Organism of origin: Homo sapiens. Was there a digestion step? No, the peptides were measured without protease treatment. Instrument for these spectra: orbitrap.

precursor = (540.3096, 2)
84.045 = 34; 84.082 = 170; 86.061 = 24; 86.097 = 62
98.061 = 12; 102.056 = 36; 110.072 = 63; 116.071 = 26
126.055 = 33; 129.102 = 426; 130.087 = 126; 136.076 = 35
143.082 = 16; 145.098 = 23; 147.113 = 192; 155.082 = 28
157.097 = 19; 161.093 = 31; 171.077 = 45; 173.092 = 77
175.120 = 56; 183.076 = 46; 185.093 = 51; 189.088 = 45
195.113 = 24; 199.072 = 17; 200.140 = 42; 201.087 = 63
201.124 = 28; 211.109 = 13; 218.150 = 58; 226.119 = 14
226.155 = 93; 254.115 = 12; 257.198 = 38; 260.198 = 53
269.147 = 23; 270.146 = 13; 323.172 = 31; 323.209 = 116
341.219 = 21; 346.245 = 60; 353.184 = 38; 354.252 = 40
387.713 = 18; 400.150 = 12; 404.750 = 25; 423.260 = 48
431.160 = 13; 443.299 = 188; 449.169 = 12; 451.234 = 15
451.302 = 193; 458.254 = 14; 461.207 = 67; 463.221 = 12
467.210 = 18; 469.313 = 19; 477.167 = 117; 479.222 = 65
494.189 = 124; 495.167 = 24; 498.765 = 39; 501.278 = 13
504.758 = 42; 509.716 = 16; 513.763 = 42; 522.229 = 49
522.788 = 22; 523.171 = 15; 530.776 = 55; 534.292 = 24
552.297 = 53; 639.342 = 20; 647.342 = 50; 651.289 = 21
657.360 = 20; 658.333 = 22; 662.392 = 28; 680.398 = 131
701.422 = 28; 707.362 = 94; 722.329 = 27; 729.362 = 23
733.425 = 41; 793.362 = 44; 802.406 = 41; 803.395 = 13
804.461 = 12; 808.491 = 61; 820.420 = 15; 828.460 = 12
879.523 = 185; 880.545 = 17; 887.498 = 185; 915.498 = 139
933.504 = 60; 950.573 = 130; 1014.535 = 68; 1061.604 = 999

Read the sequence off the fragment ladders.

Precursor m/z 540.3096 at 2+ works out to 1078.605 Da neutral mass.

y series, read from the C-terminus, beginning at water plus a proton (19.018):
y1 147.113: +128.095 = K
y2 260.198: +113.085 = L/I
y3 423.260: +163.062 = Y
y4 552.297: +129.037 = E
y5 680.398: +128.101 = K
y6 808.491: +128.093 = K
y7 879.523: +71.032 = A
y8 950.573: +71.050 = A
From: last y ion; to: whole peptide (MH+); difference: 129.04 = E

Series: b; read from: N-terminus; start: a proton (1.007):
b2 201.087: +200.080 = maybe A + E, or C + P; order not shown
b? 657.360: +456.273 = a gap (residues unknown)
b? 820.420: +163.060 = Y
b? 933.504: +113.084 = L/I
Last b ion to whole peptide (MH+, less water): 128.10 = K

The match is EAAKKEYLK (calculated mass 1078.602 Da). These steps cannot tell L from I.

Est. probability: 99%
Fragment ions:
  129.102 y1-H2O
  147.113 y1
  879.523 y7
  84.082 imm(K-NH3)
  915.498 b8-H2O
  680.398 y5
  950.573 y8
  130.087 y1-NH3
  173.092 a2
  201.087 b2
  86.097 imm(L/I)
  808.491 y6
  933.504 b8
  552.297 y4
  260.198 y2
  423.260 y3
  183.076 b2-H2O
  802.406 b7-H2O
  102.056 a1
  136.076 imm(Y)
  84.045 imm(E-H2O)
  662.392 y5-H2O
  404.750 y6^2
  534.292 y4-H2O
  657.360 b6
  639.342 b6-H2O
  820.420 b7
  458.254 b8-H2O^2
  803.395 b7-NH3
  254.115 b3-H2O